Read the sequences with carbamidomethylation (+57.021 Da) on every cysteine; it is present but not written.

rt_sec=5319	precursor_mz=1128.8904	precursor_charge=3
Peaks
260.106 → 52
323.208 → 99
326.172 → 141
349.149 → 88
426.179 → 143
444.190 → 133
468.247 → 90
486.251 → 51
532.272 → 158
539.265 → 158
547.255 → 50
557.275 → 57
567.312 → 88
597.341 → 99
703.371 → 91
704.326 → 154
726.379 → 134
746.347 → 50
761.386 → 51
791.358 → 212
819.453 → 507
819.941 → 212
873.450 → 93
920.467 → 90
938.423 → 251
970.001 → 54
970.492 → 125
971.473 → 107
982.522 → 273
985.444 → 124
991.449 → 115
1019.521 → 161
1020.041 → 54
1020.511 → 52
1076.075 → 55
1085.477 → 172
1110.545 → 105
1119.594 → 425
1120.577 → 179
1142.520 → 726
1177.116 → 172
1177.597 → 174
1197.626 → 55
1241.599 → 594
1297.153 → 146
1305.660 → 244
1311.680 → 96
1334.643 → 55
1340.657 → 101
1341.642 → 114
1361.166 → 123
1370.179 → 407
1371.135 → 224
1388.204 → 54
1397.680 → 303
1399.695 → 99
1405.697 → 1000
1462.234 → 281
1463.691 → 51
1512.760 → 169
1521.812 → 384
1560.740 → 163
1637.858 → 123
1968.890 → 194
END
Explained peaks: 1637.86 -> y14, 920.47 -> y16(2+), 970.00 -> y17(2+), 1076.08 -> y19(2+), 1119.59 -> y20(2+), 1177.12 -> y21(2+), 1305.66 -> y23(2+), 1370.18 -> y24(2+), 1405.70 -> y25(2+), 1462.23 -> y26(2+), 1512.76 -> y27(2+), 260.11 -> b3, 703.37 -> y12-18(2+), 1297.15 -> y23-17(2+), 1361.17 -> y24-18(2+), 444.19 -> b5-18, 557.28 -> b6-18
Best candidate: GMATTIAEQEDSIVVSDLTESVFGPLEFSRR
Probability correct: 90%
Modified residues: none; Calculated monoisotopic mass: 3383.6555 Da; Explained intensity: 32%; Source protein: NAD(P)H oxidase (H2O2-forming) (DPMN_117365, A0A9D4KQH8); Position in protein: 412-442; Taxon: Dreissena polymorpha; Measured neutral mass: 3383.649 Da

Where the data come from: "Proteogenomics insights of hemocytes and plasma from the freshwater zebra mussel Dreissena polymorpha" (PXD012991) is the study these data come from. The sample analysed here came from Dreissena polymorpha. Cleavage enzyme: trypsin. Acquisition instrument: Q Exactive.